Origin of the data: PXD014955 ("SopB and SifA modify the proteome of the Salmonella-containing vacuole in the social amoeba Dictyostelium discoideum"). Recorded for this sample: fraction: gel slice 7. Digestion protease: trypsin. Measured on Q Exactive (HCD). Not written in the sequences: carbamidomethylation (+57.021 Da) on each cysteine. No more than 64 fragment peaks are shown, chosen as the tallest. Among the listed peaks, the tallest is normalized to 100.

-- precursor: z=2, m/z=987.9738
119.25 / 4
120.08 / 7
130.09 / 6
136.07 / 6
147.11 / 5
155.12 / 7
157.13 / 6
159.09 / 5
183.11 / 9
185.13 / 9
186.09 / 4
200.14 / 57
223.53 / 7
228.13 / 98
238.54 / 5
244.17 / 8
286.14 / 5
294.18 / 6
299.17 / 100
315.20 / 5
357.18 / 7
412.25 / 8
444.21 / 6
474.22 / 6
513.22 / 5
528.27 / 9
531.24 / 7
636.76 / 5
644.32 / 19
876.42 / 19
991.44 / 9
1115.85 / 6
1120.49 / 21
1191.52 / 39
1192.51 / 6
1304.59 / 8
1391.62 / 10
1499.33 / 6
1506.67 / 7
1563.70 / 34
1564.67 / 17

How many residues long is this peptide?
A total of 18 residues.

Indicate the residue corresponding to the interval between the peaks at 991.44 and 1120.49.
Delta = 129.05; match: glutamate (E) (residue mass 129.04).

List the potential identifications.
NIAIGDSIAEDSFNSFFK - firm, 99%

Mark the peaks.
147.11 y1
294.18 y2
528.27 y4
876.42 y7
991.44 y8
1120.49 y9
1191.52 y10
1304.59 y11
1391.62 y12
1506.67 y13
1563.70 y14
228.13 b2
299.17 b3
412.25 b4
130.09 y1-NH3
200.14 a2
157.13 internal IA-CO
185.13 internal IA
286.14 internal IGD
120.08 imm. F

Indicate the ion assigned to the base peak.
Peak at m/z 299.17, assigned b3: the first 3 residues (NIA), charge 1+.